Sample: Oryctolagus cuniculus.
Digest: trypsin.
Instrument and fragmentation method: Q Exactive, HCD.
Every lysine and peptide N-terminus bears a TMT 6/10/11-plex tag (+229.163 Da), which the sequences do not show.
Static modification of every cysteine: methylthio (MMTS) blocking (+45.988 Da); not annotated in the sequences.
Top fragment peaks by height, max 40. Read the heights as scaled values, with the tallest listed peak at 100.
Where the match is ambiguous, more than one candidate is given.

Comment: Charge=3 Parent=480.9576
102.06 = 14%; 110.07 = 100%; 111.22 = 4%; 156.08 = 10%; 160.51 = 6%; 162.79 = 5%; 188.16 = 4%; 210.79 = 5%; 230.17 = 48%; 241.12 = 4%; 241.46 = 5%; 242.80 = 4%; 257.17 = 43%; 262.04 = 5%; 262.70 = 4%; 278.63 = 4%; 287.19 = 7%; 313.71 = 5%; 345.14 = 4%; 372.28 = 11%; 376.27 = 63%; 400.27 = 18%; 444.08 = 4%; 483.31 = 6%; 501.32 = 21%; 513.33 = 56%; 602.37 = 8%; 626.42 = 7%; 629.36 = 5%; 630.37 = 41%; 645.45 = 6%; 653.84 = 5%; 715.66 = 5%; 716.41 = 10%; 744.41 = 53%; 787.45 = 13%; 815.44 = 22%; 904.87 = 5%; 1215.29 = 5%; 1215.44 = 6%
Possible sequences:
1. GITENALHK 0.99
Share of listed intensity explained: 84% | Backbone bonds with an ion: 8 of 8 | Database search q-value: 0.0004 | From protein: N-acetyltaurine hydrolase (PTER, G1SGJ7) | Position in protein: 328-336
Annotation: 102.06 -> immonium E; 110.07 -> immonium H; 230.17 -> tag ion; 257.17 -> y2(2+); 287.19 -> b1; 313.71 -> y3(2+); 345.14 -> internal TEN; 372.28 -> a2; 376.27 -> y1; 400.27 -> b2; 483.31 -> b3-H2O; 501.32 -> b3; 513.33 -> y2; 602.37 -> a4; 626.42 -> y3; 630.37 -> b4; 716.41 -> a5; 744.41 -> b5; 787.45 -> a6; 815.44 -> b6